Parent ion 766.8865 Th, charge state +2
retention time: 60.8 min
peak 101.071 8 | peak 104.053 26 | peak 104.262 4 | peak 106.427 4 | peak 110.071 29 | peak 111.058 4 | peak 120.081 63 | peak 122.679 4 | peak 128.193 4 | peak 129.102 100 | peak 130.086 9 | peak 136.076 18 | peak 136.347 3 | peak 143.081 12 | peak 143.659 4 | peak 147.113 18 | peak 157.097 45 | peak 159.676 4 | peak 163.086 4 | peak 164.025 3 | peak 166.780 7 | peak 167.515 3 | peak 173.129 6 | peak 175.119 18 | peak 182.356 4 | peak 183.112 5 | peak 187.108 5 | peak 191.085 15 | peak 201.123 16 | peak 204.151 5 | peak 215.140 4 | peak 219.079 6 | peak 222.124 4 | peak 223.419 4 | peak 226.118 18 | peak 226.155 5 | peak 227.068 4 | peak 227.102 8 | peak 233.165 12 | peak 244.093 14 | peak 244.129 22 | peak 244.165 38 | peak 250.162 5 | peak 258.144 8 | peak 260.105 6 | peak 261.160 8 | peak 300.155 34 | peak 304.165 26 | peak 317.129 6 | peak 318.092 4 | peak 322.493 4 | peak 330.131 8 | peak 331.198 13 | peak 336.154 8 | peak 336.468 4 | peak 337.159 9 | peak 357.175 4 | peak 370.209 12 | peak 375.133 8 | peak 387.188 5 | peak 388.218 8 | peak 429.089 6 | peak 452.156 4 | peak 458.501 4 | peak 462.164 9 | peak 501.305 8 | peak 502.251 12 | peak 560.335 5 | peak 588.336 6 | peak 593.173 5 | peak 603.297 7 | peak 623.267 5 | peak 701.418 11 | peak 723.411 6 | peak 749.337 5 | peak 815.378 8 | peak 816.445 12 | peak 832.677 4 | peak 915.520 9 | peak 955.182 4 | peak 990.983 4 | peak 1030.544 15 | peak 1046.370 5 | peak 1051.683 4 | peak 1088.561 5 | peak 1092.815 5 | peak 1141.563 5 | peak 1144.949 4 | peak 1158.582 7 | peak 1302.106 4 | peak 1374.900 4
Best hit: [Carbamyl]-ISMQDVDLSLGSPK
Certainty: near certain, 99%
Calculated monoisotopic mass: 1531.7552 Da; Precursor error: +2.1 ppm; Cleavages seen: 12 of 13; Source protein: Neuroblast differentiation-associated protein AHNAK (AHNAK, Q09666); Residues: 500-513; Observed mass: 1531.758 Da
Identified fragments: immonium Q at 101.07 | immonium M at 104.05 | a1 at 129.10 | y1-NH3 at 130.09 | y1 at 147.11 | b1 at 157.10 | b2-H2O at 226.12 | y2-H2O at 226.16 | b2 at 244.13 | y2 at 244.17 | int SLG at 258.14 | int DVD at 330.13 | y3 at 331.20 | y4-H2O at 370.21 | int MQD at 375.13 | y4 at 388.22 | int SMQD at 462.16 | y5 at 501.31 | y6 at 588.34 | y7 at 701.42 | y8 at 816.45 | y9 at 915.52 | y10 at 1030.54 | y11-NH3 at 1141.56

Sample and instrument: The sample under study is from Homo sapiens. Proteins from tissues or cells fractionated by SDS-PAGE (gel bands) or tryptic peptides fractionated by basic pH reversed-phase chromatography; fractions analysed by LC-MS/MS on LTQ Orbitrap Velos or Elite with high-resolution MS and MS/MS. Sample details: clinical group: histologically normal; time: adult; material: CD4+ T cells; extract: basic reversed-phase peptide fractionation; method: basic reversed-phase fractionation, LTQ Orbitrap Velos; fraction: 12. The digest was prepared with trypsin. Spectra were acquired by HCD fragmentation.